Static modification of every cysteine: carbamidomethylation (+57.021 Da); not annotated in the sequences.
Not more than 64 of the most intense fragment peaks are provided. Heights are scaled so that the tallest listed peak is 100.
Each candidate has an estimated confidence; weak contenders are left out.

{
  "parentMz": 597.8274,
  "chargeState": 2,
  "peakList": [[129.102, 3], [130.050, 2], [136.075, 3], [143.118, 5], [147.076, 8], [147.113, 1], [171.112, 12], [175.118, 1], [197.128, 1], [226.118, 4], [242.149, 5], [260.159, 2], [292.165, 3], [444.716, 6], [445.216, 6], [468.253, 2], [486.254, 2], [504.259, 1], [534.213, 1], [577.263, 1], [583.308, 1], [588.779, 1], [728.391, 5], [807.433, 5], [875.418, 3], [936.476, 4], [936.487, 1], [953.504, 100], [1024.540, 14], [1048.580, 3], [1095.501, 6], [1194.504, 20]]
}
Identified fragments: y1-NH3 at 130.050, a2 at 143.118, y1 at 147.076, b2 at 171.112, PQ internal at 226.118, b3 at 242.149, y2 at 260.159, b9^2 at 468.253, y4 at 486.254, y9-NH3^2 at 504.259, y6 at 728.391, y8-NH3 at 936.476, y8 at 953.504, y9 at 1024.540, b10 at 1048.580
Proposed peptide: GLAPQNKPELQ
Posterior probability: 0.99
Formula: C52H87N15O17
Monoisotopic mass: 1193.6404 Da
Matched intensity: 72%
Bond coverage: 6 of 10
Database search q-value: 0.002
Protein: Protein FAM107B (Fam107b, Q3TGF2)
Measured neutral mass: 1193.640 Da
Specificity: one end was not made by the enzyme
Stretches of unproven order: G1-L2, P4-Q5, N6-K7, P8-E9

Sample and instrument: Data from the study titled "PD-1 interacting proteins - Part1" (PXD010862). The biological material was derived from Mus musculus. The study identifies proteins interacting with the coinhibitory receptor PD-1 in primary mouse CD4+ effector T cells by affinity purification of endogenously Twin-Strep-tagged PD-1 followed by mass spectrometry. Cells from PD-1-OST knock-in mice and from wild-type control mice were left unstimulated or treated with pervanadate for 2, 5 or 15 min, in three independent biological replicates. Short-term expanded CD4+ T cells were lysed in n-dodecyl-β-maltoside buffer. Affinity purification was on Strep-Tactin beads with D-biotin elution, then tryptic digestion. Analysis was on an Orbitrap Fusion Lumos using DDA HCD for the spectral library and SWATH-MS for quantification. enzyme=trypsin. What were the spectra measured on? Orbitrap Fusion Lumos. Peaks come from MaxQuant's processed lists, in which most multiply charged fragments are given as 1+.